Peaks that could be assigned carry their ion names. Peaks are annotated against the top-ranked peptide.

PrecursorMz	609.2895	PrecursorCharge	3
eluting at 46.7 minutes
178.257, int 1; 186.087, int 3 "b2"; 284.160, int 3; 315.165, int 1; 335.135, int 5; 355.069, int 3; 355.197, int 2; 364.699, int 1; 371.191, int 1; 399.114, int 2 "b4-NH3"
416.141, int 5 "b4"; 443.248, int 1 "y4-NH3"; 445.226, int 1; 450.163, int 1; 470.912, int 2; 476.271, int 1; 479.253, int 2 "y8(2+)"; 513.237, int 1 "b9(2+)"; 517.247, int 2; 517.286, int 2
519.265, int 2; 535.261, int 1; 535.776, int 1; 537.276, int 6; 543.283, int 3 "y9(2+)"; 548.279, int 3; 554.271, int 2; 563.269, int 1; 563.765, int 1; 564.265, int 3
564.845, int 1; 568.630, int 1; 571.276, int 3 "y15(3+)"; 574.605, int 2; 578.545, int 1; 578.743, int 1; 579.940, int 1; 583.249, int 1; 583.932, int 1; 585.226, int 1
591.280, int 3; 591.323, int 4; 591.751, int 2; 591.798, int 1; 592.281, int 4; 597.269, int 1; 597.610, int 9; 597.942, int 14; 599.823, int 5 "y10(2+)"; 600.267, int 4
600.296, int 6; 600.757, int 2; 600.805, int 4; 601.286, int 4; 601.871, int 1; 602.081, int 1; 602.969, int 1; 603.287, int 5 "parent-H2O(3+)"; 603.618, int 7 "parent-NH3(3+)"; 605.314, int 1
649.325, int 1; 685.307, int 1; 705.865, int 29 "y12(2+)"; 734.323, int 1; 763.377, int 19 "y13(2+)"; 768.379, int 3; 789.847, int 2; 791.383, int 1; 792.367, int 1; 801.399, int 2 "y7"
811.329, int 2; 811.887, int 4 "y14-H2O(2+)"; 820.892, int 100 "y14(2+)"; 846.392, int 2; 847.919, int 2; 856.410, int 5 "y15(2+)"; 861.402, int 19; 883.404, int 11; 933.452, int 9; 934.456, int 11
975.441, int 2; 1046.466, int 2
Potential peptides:
1. NADDPDLQRPDEEAIK	0.99
Chemical formula: C75H120N22O31 | Explained intensity: 51% | Backbone bonds with an ion: 8 of 15 | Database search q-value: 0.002 | Protein match: SNW domain-containing protein 1 (Snw1, Q9CSN1) | Protein positions: 126-141 | Protein's organism: Mus musculus | Observed mass: 1824.847 Da | Specificity: one end was not made by the enzyme | Order taken from the database: P5-D6, P10-K16

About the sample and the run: organism=Mus musculus. Experimental condition: strain: mouse embryonic stem cells; material: nuclear extract; treatment: DSSO cross-linking; extract: anti-ARID1A immunoprecipitation, high-pH reversed-phase fractionated. The digesting enzyme was trypsin. Instrument and fragmentation method: Orbitrap Fusion Lumos, CID.